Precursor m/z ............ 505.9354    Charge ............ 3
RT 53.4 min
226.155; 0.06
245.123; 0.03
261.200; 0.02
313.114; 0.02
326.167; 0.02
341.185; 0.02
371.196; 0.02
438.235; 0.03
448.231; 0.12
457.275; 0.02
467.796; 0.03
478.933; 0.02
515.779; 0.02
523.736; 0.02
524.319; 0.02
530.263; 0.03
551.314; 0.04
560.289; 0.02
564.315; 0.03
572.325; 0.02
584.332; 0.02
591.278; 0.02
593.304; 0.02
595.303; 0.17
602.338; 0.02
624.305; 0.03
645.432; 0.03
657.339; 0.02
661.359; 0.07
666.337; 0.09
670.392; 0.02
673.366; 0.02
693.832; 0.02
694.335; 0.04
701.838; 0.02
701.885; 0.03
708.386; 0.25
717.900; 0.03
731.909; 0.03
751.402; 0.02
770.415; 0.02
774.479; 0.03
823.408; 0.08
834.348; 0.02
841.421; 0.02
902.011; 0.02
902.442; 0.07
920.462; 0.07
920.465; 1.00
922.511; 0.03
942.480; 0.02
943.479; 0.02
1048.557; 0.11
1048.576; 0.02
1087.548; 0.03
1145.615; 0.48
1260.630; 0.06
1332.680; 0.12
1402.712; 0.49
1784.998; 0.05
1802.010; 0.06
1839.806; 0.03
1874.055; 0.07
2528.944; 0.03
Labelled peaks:
| m/z | ion |
|---|---|
| 448.231 | y3 +WSR |
| 595.303 | y4 +F |
| 708.386 | y5 +L |
| 823.408 | y6 +D |
| 920.462 | y7 +P |
| 1048.557 | y8 +K |
| 1145.615 | y9 +P |
| 1260.630 | y10 +D |
| 666.337 | y11^2+ +A |
| 1402.712 | y12 +A |
| 371.196 | b4 |
| 245.123 | y2-17 |
| 902.442 | y7-18 |
| 515.779 | y8-18^2+ |
| 657.339 | y11-18^2+ |
| 226.155 | int. PK |
| 341.185 | int. DPK |
| 438.235 | int. DPKP |
Interpretation: IAADPKPDLFWSR (prob. 0.99)
Chemical formula: C71H106N18O19
Calculated monoisotopic mass: 1514.7882 Da
Backbone bonds with an ion: 10 of 12
Precursor neutral mass: 1514.784 Da
Order not shown by the fragments: W11-R13

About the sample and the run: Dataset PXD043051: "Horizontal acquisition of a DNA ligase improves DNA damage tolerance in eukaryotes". Organism(s): Adineta vaga. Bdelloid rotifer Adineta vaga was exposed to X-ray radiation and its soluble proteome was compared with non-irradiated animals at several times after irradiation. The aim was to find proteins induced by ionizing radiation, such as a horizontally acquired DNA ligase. Recorded for this sample: material: whole animal soluble protein extract. The protease here was trypsin. What were the spectra measured on? timsTOF Pro.